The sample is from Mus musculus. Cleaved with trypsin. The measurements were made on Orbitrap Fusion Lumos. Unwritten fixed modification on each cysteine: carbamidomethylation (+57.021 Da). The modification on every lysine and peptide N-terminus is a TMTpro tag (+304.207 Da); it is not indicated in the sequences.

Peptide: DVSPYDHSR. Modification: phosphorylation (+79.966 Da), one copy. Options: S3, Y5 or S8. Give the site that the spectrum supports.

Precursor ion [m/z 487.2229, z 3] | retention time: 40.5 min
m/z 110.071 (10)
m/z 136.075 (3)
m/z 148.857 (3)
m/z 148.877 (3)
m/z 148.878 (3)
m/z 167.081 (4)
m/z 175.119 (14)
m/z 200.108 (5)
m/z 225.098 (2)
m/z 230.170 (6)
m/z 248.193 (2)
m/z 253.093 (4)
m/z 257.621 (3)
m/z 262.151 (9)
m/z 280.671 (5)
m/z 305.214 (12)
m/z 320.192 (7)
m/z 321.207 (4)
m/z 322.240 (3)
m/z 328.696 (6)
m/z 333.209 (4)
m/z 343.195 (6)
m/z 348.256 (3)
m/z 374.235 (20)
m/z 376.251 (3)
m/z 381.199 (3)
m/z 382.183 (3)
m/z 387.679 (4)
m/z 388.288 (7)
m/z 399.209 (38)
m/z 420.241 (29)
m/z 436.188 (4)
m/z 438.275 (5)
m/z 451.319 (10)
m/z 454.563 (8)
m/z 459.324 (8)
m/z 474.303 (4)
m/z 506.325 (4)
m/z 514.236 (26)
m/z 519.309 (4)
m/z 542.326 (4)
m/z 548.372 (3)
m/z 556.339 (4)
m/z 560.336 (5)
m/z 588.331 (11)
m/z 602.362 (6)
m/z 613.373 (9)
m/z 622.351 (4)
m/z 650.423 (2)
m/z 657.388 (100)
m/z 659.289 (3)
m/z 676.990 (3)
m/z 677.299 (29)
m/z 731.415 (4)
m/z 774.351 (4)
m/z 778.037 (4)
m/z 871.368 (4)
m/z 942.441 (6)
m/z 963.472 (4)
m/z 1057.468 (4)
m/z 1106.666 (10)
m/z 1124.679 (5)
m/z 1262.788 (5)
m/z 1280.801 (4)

Site = S3; peptide = DVS(+79.97)PYDHSR. It is S3, and not Y5, that fits y6 2+ at 387.679, y5 at 677.299 and y6 at 774.351. ion(s): y3 at 399.209, y4 at 514.236 and y5 at 677.299 | fits: S3 | does not fit: S8.

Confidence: 99%
Fragment ions:
y1: 175.119
y2: 262.151
y3: 399.209
y3 2+: 200.108
y4: 514.236
y4 2+: 257.621
y5: 677.299
y6: 774.351
y6 2+: 387.679
b1: 420.241
b2: 519.309
y3-H2O: 381.199
y3-NH3: 382.183
y5-H2O: 659.289
y8-H3PO4: 942.441
b3-H3PO4: 588.331
b6-H3PO4: 963.472
prec-H3PO4 3+: 454.563
internal HS: 225.098
internal DH: 253.093
H immonium: 110.071
Y immonium: 136.075
intact tag: 305.214